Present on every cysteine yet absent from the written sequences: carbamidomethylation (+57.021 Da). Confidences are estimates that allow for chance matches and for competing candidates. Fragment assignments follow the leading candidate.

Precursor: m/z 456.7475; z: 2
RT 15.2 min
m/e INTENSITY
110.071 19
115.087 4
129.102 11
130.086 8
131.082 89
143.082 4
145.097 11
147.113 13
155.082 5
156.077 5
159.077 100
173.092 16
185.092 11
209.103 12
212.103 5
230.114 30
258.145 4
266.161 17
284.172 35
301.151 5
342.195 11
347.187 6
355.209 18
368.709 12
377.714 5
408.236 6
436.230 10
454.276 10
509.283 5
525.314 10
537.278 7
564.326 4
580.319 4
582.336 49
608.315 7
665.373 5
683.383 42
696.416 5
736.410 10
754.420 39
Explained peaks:
Imm-H: 110.071
int AA-28: 115.087
y1-18: 129.102
y1-17: 130.086
a2: 131.082
int AA: 143.082
int AT-28: 145.097
y1: 147.113
int AT-18: 155.082
b2: 159.077
int AT: 173.092
int AH: 209.103
b3-18: 212.103
b3: 230.114
y2-18: 266.161
y2: 284.172
int AATG: 301.151
y7(2+): 342.195
y3: 355.209
y8-18(2+): 368.709
y8(2+): 377.714
y4: 454.276
y5: 525.314
y6: 582.336
y7-18: 665.373
y7: 683.383
y8-18: 736.410
y8: 754.420
Possible identities:
  SAATGAVAHK [secure]
Theoretical neutral mass: 911.4825 Da; Error: -2.2 ppm; Backbone bonds with an ion: 8 of 9; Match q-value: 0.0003; Observed mass: 911.480 Da

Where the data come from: For digestion, trypsin was used. Run on Q Exactive.